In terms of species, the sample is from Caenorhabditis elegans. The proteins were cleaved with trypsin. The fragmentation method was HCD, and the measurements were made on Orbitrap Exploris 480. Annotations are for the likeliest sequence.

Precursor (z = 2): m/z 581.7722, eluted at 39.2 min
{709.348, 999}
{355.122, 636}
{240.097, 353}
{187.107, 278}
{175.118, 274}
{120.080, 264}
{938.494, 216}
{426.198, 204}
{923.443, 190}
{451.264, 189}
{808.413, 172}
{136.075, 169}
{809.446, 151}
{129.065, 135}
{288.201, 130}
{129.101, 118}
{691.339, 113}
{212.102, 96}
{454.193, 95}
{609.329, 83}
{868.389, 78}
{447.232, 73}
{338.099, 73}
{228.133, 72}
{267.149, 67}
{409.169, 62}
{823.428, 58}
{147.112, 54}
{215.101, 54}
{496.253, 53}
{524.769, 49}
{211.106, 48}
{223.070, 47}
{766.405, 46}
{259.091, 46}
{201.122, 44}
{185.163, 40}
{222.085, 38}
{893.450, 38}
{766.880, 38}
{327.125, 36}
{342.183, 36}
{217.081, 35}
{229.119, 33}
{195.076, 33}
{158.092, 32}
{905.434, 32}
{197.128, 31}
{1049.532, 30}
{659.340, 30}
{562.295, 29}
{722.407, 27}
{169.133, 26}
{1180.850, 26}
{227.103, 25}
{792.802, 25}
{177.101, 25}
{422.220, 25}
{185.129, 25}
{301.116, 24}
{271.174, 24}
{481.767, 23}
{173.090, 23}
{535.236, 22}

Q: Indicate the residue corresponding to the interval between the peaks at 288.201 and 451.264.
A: It works out to 163.063, which fits tyrosine (Y) (residue mass 163.063).

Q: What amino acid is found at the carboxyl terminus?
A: Arginine, written R.

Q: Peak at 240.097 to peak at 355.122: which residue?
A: They sit 115.025 apart, and that matches aspartate (D) (residue mass 115.027).

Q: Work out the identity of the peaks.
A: 175.118: y1; 288.201: y2; 451.264: y3; 709.348: y5; 808.413: y6; 923.443: y7; 240.097: b2; 355.122: b3; 454.193: b4; 158.092: y1-NH3; 271.174: y2-NH3; 562.295: y4-H2O; 691.339: y5-H2O; 905.434: y7-H2O; 222.085: b2-H2O; 223.070: b2-NH3; 338.099: b3-NH3; 212.102: a2; 327.125: a3; 426.198: a4; 187.107: internal-DV-CO; 201.122: internal-VE-CO; 211.106: internal-VE-H2O; 215.101: internal-DV; 229.119: internal-VE; 259.091: internal-EE; 535.236: internal-EEYI; 136.075: immonium Y

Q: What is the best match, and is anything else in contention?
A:
- (pyro)-QQDVEEYIR - 0.99

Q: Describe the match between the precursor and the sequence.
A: We calculate m/z 581.7724, so the error is -0.3 ppm.

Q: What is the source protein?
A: Ubiquitin carboxyl-terminal hydrolase (usp-5, A0A8D9I6U5), residues 415 to 423.

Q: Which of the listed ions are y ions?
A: y1, y2, y3, y5, y6 and y7.